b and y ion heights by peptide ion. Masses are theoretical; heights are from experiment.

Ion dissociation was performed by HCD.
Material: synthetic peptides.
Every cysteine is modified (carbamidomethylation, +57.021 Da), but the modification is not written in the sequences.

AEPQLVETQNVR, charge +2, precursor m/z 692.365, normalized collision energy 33
175.119|0.28 = y1+
201.087|0.07 = b2+
274.187|0.02 = y2+
298.140|0.01 = b3+
388.230|0.05 = y3+
426.198|0.03 = b4+
516.289|0.05 = y4+
539.282|0.04 = b5+
543.799|0.02 = y9++
592.325|0.40 = y10++
617.337|0.29 = y5+
638.351|0.01 = b6+
746.379|0.59 = y6+
845.448|0.79 = y7+
958.532|1.00 = y8+
1086.590|0.18 = y9+
1183.643|0.21 = y10+

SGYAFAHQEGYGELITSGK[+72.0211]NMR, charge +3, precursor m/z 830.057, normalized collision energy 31
175.119|1.00 = y1+
306.159|0.02 = y2+
308.124|0.08 = b3+
339.174|0.01 = y5++
379.161|0.03 = b4+
382.690|0.01 = y6++
420.202|0.06 = y3+
433.213|0.03 = y7++
524.728|0.01 = b10++
526.230|0.03 = b5+
597.267|0.06 = b6+
606.259|0.01 = b11++
634.770|0.06 = b12++
677.340|0.17 = y5+
699.291|0.15 = b13++
734.326|0.02 = b7+
749.372|0.01 = y13++
764.372|0.35 = y6+
862.384|0.04 = b8+
862.899|0.02 = b16++
865.420|0.54 = y7+
906.415|0.01 = b17++
946.452|0.02 = y16++
978.504|0.19 = y8+
991.427|0.07 = b9+
1048.448|0.04 = b10+
1055.505|0.02 = y18++
1091.023|0.01 = y19++
1091.588|0.03 = y9+
1172.555|0.01 = y20++
1211.512|0.08 = b11+
1220.630|0.03 = y10+
1268.533|0.04 = b12+
1277.652|0.02 = y11+
1397.576|0.09 = b13+
1510.660|0.03 = b14+

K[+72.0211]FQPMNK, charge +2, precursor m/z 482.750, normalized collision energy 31
147.113|0.41 = y1+
245.128|0.05 = y4++
261.156|0.38 = y2+
309.157|0.03 = y5++
348.192|0.46 = b2+
382.692|0.01 = y6++
392.196|0.13 = y3+
476.250|0.40 = b3+
489.249|1.00 = y4+
573.303|0.02 = b4+
617.308|0.12 = y5+
704.344|0.05 = b5+
764.376|0.44 = y6+
818.387|0.03 = b6+

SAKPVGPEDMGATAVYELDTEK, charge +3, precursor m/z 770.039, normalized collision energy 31
147.113|0.60 = y1+
159.076|0.07 = b2+
276.155|0.11 = y2+
287.171|0.11 = b3+
377.203|0.09 = y3+
449.214|0.03 = y7++
483.293|0.13 = b5+
492.230|0.18 = y4+
498.748|0.08 = y8++
535.253|0.04 = b11++
540.314|0.12 = b6+
584.790|0.03 = y10++
605.314|0.14 = y5+
621.295|0.11 = b13++
706.348|0.10 = b15++
714.340|0.03 = y13++
852.401|0.03 = b17++
881.436|0.09 = b9+
897.420|1.00 = y7+
966.456|0.06 = b19++
1012.477|0.02 = b10+
1067.526|0.23 = y9+
1075.520|0.05 = y20++
1081.502|0.01 = b21++
1140.535|0.06 = b12+
1168.573|0.07 = y10+
1239.610|0.08 = y11+
1296.632|0.14 = y12+
1312.620|0.03 = b14+
1411.689|0.01 = b15+

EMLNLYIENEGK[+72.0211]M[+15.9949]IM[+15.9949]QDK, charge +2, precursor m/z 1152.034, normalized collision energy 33
147.113|0.86 = y1+
261.090|0.64 = b2+
537.234|1.00 = y4+
601.301|0.81 = b5+
797.353|0.56 = y6+
1054.491|0.53 = y8+
1297.576|0.52 = y10+
1426.619|0.72 = y11+

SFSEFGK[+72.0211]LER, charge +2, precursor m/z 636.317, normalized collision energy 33
175.119|0.17 = y1+
235.108|0.28 = b2+
304.162|0.07 = y2+
322.140|0.07 = b3+
337.695|0.01 = y5++
411.229|0.06 = y6++
417.246|0.11 = y3+
451.182|0.02 = b4+
617.362|0.07 = y4+
674.383|0.55 = y5+
821.452|0.64 = y6+
855.388|0.01 = b7+
950.494|0.26 = y7+
1037.526|1.00 = y8+
1184.595|0.01 = y9+

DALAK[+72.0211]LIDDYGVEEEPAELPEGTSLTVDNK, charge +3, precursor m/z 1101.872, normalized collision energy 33
147.113|0.04 = y1+
187.071|0.06 = b2+
261.156|0.15 = y2+
300.155|0.19 = b3+
371.193|0.13 = b4+
376.183|0.15 = y3+
475.251|0.09 = y4+
571.309|0.30 = b5+
576.299|0.18 = y5+
580.793|0.13 = y11++
624.311|0.02 = b11++
637.335|0.02 = y12++
684.393|0.31 = b6+
689.383|0.06 = y6+
776.415|0.07 = y7+
785.902|0.04 = y15++
797.477|0.14 = b7+
877.463|0.05 = y8+
912.504|0.03 = b8+
934.484|0.19 = y9+
1027.531|0.06 = b9+
1063.527|0.07 = y10+
1160.579|1.00 = y11+
1190.594|0.06 = b10+
1247.615|0.08 = b11+
1273.663|0.16 = y12+
1310.611|0.02 = y24++
1346.684|0.03 = b12+
1402.706|0.05 = y13+
1473.743|0.01 = y14+
1475.726|0.02 = b13+
1570.796|0.18 = y15+
1604.769|0.01 = b14+
1699.839|0.01 = y16+

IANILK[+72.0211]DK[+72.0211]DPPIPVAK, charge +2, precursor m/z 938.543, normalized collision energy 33
147.113|0.06 = y1+
185.128|0.07 = b2+
218.150|0.15 = y2+
299.171|0.41 = b3+
317.218|0.02 = y3+
412.255|0.21 = b4+
414.271|0.69 = y4+
525.340|0.04 = b5+
527.355|0.01 = y5+
624.408|0.04 = y6+
721.461|1.00 = y7+
725.456|0.05 = b6+
836.488|0.05 = y8+
840.483|0.02 = b7+
1036.604|0.05 = y9+
1040.599|0.01 = b8+
1151.631|0.15 = y10+
1155.626|0.03 = b9+
1252.678|0.01 = b10+
1349.731|0.01 = b11+
1351.747|0.15 = y11+
1464.831|0.11 = y12+
1577.915|0.01 = y13+

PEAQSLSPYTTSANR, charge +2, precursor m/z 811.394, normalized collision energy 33
175.119|0.10 = y1+
227.103|0.40 = b2+
289.162|0.02 = y2+
298.140|0.41 = b3+
426.198|0.20 = b4+
447.231|0.06 = y4+
513.230|0.12 = b5+
548.279|0.05 = y5+
626.314|0.03 = b6+
649.326|0.09 = y6+
713.346|0.04 = b7+
812.390|0.05 = y7+
909.442|1.00 = y8+
996.474|0.88 = y9+
1109.559|0.30 = y10+
1196.591|0.61 = y11+
1324.649|0.19 = y12+
1395.686|0.27 = y13+
1524.729|0.03 = y14+

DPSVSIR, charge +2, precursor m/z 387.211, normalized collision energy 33
175.119|0.87 = y1+
213.087|0.20 = b2+
288.203|0.14 = y2+
300.119|0.08 = b3+
329.698|0.12 = y6++
375.235|0.59 = y3+
474.303|0.58 = y4+
561.336|1.00 = y5+
658.388|0.07 = y6+

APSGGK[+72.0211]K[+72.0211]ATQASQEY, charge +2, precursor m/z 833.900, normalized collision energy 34
169.097|0.13 = b2+
182.081|0.79 = y1+
256.129|0.12 = b3+
311.124|0.17 = y2+
370.172|0.10 = b5+
385.706|0.15 = b7++
421.224|0.13 = b8++
439.182|0.10 = y3+
471.748|0.19 = b9++
526.214|0.08 = y4+
535.777|0.17 = b10++
570.288|0.45 = b6+
571.296|0.50 = b11++
614.812|0.08 = b12++
725.310|0.04 = y6+
770.404|1.00 = b7+
841.441|0.68 = b8+
942.489|0.32 = b9+
1070.548|0.44 = b10+
1141.585|0.26 = b11+
1228.617|0.09 = b12+